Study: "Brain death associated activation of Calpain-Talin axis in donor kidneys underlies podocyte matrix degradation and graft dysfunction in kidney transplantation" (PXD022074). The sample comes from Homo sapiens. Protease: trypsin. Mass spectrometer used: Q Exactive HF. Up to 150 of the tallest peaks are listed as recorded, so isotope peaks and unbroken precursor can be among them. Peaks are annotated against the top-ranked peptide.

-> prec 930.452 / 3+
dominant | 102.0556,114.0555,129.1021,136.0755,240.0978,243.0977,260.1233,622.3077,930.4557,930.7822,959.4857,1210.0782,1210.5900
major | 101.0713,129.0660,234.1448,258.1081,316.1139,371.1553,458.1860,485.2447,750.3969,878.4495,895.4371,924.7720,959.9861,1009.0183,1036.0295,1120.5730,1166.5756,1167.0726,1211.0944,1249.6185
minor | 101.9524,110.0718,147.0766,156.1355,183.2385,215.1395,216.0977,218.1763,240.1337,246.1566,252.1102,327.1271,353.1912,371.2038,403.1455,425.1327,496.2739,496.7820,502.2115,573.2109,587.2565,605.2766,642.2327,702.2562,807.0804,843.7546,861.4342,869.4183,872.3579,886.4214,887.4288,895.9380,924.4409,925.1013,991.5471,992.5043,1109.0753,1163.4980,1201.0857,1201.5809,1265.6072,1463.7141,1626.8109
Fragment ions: {"234.1448": "y2 +SK", "371.2038": "y3 +H", "485.2447": "y4 +N", "622.3077": "y5 +H", "750.3969": "y6 +K", "878.4495": "y7 +Q", "991.5471": "y8 +I", "496.2739": "y8^2+", "1120.5730": "y9 +E", "1249.6185": "y10 +E", "1626.8109": "y13 +YTL", "895.4371": "y14^2+ +Y", "959.4857": "y15^2+ +K", "1009.0183": "y16^2+ +V", "1109.0753": "y18^2+ +EA", "1166.5756": "y19^2+ +D", "114.0555": "b1 +(+42.01)-A", "243.0977": "b2 +E", "371.1553": "b3 +Q", "458.1860": "b4 +S", "573.2109": "b5 +D", "702.2562": "b6 +E", "872.3579": "b8 +AV", "1163.4980": "b10 +KY", "1210.0782": "b20^2+", "129.1021": "y1-18", "353.1912": "y3-18", "605.2766": "y5-17", "861.4342": "y7-17", "886.4214": "y14-18^2+", "1036.0295": "y17-17^2+", "1265.6072": "y21-17^2+", "1201.0857": "b20-18^2+", "924.4409": "precursor-18^3+", "924.7720": "precursor-17^3+", "215.1395": "int(TL)", "216.0977": "int(QS)", "240.0978": "int(EQ-18)", "252.1102": "int(HN)", "258.1081": "int(EQ)", "316.1139": "int(DEA)", "403.1455": "int(SDEA)", "101.0713": "immonium Q", "102.0556": "immonium E", "110.0718": "immonium H", "136.0755": "immonium Y", "895.9380": "y14^2+ 13C", "925.1013": "precursor-17^3+ 13C", "959.9861": "y15^2+ 13C", "1167.0726": "y19^2+ 13C", "1201.5809": "b20-18^2+ 13C", "1210.5900": "b20^2+ 13C", "1211.0944": "b20^2+ 13C2"}
Possible peptides: {"(+42.01)-AEQSDEAVKYYTLEEIQKHNHSK": 0.99}
Modified residues: acetylation on the N-terminus; Elemental formula: C121H185N33O43; Intensity explained: 80%; Bond coverage: 19 of 22; Source protein: Cytochrome b5 (CYB5A, P00167); Neutral mass: 2788.334 Da; Stretches of unproven order: Y11-L13, S22-K23